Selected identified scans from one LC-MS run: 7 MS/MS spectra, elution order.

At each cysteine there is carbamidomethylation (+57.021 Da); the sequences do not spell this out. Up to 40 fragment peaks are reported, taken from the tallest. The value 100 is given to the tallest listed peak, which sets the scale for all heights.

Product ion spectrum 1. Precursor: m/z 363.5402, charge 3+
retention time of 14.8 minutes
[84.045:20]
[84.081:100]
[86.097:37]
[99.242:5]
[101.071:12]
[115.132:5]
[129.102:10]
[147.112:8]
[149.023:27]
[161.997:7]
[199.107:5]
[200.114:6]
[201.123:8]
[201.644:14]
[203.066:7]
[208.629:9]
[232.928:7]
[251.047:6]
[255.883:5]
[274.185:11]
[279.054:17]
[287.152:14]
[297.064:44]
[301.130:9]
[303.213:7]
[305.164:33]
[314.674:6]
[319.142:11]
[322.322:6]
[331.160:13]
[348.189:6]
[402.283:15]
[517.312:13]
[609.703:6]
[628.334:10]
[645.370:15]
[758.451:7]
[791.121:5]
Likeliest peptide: KSDIQDVRK
Chance of being right: 99%
Peak labels: 84.045 -> Imm-Q-NH3, 84.081 -> Imm-K-NH3, 86.097 -> Imm-L/I, 101.071 -> Imm-Q, 129.102 -> y(1)-H2O, 147.112 -> y(1), 199.107 -> b(2)-NH3, 201.644 -> y(3)²⁺, 303.213 -> y(2), 314.674 -> y(5)-NH3²⁺, 331.160 -> b(3), 402.283 -> y(3), 517.312 -> y(4), 628.334 -> y(5)-NH3, 645.370 -> y(5), 758.451 -> y(6)

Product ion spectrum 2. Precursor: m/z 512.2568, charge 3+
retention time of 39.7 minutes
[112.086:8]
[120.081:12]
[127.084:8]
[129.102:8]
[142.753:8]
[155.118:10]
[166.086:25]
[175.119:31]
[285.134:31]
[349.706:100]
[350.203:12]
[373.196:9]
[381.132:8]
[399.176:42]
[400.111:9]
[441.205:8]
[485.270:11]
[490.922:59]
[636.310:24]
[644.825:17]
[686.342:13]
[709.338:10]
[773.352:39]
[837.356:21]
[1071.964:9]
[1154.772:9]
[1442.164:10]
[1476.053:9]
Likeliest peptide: VM(ox)FGDRDAPAQRR
Chance of being right: 90%
Peak labels: 112.086 -> Imm-R-NH3, 120.081 -> Imm-F, 175.119 -> y(1), 349.706 -> y(6)²⁺, 485.270 -> y(8)²⁺, 490.922 -> prec-CH4SO³⁺, 636.310 -> y(11)-NH3²⁺, 644.825 -> y(11)²⁺, 709.338 -> y(12)-H2O²⁺, 773.352 -> b(7)-CH4SO, 837.356 -> b(7)

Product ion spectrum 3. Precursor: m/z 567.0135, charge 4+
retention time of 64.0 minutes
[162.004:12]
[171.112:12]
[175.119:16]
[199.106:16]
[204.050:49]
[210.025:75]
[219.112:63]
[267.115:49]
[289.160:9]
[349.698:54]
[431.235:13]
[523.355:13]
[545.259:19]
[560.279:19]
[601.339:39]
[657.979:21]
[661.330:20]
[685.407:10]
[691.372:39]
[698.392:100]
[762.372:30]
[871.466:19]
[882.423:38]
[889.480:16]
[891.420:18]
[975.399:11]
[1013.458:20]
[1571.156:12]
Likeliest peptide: YMSQMLREHPTETTEQQR
Chance of being right: 90%
Peak labels: 175.119 -> y(1), 267.115 -> a(2), 431.235 -> y(3), 545.259 -> y(9)²⁺, 560.279 -> y(4), 661.330 -> y(5), 762.372 -> y(6), 891.420 -> y(7)

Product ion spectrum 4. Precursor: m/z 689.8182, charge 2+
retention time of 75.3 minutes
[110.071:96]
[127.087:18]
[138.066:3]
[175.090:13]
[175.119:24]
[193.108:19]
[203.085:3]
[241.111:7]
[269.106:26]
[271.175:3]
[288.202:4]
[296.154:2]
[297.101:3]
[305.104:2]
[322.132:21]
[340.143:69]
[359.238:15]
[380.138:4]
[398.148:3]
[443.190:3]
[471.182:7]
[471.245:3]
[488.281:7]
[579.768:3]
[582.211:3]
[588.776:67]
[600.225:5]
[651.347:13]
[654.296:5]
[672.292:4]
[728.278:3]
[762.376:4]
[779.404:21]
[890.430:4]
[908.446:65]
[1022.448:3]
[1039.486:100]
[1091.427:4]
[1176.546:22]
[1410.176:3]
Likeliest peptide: AMHMEQYEALR
Chance of being right: 99%
Peak labels: 110.071 -> Imm-H, 175.090 -> a(2), 175.119 -> y(1), 203.085 -> b(2), 241.111 -> int(MH-CO), 269.106 -> int(MH), 271.175 -> y(2)-NH3, 288.202 -> y(2), 322.132 -> b(3)-H2O, 340.143 -> b(3), 359.238 -> y(3), 380.138 -> int(HME-H2O), 398.148 -> int(HME), 443.190 -> a(4), 471.182 -> b(4), 488.281 -> y(4), 579.768 -> y(9)-H2O²⁺, 582.211 -> b(5)-H2O, 588.776 -> y(9)²⁺, 600.225 -> b(5), 651.347 -> y(5), 654.296 -> y(10)²⁺, 728.278 -> b(6), 762.376 -> y(6)-NH3, 779.404 -> y(6), 890.430 -> y(7)-H2O, 908.446 -> y(7), 1039.486 -> y(8), 1091.427 -> b(9), 1176.546 -> y(9)

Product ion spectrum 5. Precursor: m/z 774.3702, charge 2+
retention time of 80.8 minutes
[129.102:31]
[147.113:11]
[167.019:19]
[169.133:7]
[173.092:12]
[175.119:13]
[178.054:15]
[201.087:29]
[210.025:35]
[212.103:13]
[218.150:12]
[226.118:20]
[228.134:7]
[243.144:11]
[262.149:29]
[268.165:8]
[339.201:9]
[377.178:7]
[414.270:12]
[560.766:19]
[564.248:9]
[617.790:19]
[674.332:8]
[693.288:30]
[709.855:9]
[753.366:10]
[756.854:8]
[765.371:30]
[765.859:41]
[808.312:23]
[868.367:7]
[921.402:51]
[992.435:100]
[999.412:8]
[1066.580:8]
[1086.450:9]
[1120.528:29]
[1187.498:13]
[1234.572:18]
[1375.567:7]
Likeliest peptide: EALNKALDEEMER
Chance of being right: 99%
Peak labels: 173.092 -> a(2), 175.119 -> y(1), 201.087 -> b(2), 228.134 -> int(LN), 243.144 -> int(NK), 560.766 -> y(9)²⁺, 564.248 -> y(4), 617.790 -> y(10)²⁺, 674.332 -> y(11)²⁺, 693.288 -> y(5), 709.855 -> y(12)²⁺, 765.371 -> prec-H2O²⁺, 765.859 -> prec-NH3²⁺, 808.312 -> y(6), 921.402 -> y(7), 992.435 -> y(8), 1120.528 -> y(9), 1234.572 -> y(10)

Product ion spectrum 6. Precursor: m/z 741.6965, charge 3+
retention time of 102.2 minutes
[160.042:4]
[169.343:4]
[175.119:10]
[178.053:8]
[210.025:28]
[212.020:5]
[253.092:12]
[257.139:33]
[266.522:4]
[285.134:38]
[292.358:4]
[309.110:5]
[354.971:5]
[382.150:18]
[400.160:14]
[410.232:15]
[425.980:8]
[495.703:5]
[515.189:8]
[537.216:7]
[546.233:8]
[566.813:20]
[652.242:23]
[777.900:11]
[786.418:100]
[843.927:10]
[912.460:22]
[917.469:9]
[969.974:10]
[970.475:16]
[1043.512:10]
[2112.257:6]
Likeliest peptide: HFDHDPNLDVVDLNRFNR
Chance of being right: 90%
Peak labels: 175.119 -> y(1), 253.092 -> int(DH), 257.139 -> a(2), 285.134 -> b(2), 382.150 -> b(3)-H2O, 400.160 -> b(3), 410.232 -> y(6)²⁺, 515.189 -> int(FDHD), 537.216 -> b(4), 546.233 -> b(9)²⁺, 566.813 -> y(9)²⁺, 652.242 -> b(5), 777.900 -> y(13)-NH3²⁺, 786.418 -> y(13)²⁺, 843.927 -> y(14)²⁺, 912.460 -> y(15)²⁺, 917.469 -> y(7)-NH3, 969.974 -> y(16)²⁺, 970.475 -> y(16)²⁺+i, 1043.512 -> y(17)²⁺

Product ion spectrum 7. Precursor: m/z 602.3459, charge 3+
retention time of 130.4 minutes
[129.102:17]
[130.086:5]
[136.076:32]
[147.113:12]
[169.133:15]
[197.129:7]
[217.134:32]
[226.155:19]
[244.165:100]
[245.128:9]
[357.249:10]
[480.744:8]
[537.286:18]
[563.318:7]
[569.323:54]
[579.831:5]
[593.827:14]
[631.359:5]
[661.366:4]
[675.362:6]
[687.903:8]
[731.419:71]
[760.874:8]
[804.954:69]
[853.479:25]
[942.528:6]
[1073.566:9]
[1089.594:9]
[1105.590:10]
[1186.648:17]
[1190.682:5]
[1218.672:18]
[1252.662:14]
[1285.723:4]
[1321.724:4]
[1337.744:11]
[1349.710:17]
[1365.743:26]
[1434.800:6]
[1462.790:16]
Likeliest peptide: VPFSLTREELLYLPK
Chance of being right: 99%
Peak labels: 129.102 -> y(1)-H2O, 130.086 -> y(1)-NH3, 136.076 -> Imm-Y, 147.113 -> y(1), 169.133 -> a(2), 197.129 -> b(2), 217.134 -> int(PF-CO), 226.155 -> y(2)-H2O, 244.165 -> y(2), 245.128 -> int(PF), 357.249 -> y(3), 569.323 -> y(14)³⁺, 631.359 -> y(10)²⁺, 687.903 -> y(11)²⁺, 731.419 -> y(12)²⁺, 804.954 -> y(13)²⁺, 853.479 -> y(14)²⁺, 1285.723 -> b(11)

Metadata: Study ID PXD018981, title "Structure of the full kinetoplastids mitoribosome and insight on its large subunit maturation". Organisms in this study: Leishmania tarentolae and Trypanosoma cruzi cruzi. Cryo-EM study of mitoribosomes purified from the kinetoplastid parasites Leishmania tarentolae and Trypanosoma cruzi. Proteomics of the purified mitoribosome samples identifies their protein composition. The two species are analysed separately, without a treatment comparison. The digesting enzyme was trypsin. Tandem mass spectra were obtained on Q Exactive.